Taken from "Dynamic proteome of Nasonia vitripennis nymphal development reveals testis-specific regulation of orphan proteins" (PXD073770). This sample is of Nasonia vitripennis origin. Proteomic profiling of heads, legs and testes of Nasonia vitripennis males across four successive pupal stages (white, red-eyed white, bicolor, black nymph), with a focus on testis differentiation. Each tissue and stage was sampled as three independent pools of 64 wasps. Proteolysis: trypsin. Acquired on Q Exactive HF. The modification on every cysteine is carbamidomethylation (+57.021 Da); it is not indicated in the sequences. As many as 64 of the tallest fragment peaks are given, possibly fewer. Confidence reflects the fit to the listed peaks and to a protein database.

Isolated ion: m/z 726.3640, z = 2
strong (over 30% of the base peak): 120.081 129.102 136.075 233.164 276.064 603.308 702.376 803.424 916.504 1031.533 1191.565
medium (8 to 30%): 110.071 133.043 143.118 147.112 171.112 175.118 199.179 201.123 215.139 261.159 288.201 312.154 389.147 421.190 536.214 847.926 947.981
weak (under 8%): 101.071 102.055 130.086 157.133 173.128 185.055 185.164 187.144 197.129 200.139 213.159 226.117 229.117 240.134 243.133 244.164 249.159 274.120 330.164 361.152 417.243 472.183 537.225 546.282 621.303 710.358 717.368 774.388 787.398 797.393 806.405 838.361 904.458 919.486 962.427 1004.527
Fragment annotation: 102.055 E immonium, 120.081 F immonium, 133.043 C(cam) immonium, 173.128 internal TV-CO, 175.118 y_1, 187.144 internal IT-CO, 197.129 internal IT-H2O, 201.123 internal TV, 215.139 internal IT, 229.117 internal DI, 233.164 a_2, 243.133 internal EL, 261.159 b_2, 274.120 internal IC, 276.064 internal CD, 288.201 y_2, 312.154 internal DIT-H2O, 330.164 internal DIT, 389.147 internal ICD, 417.243 y_3, 421.190 b_3, 536.214 b_4, 546.282 y_4, 603.308 y_5, 702.376 y_6, 803.424 y_7, 916.504 y_8, 1031.533 y_9, 1191.565 y_10
Match: FICDITVGEELR
Certainty: 0.99
Calculated mass: 1450.7126 Da
Error: +0.6 ppm
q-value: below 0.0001
Species: Nasonia vitripennis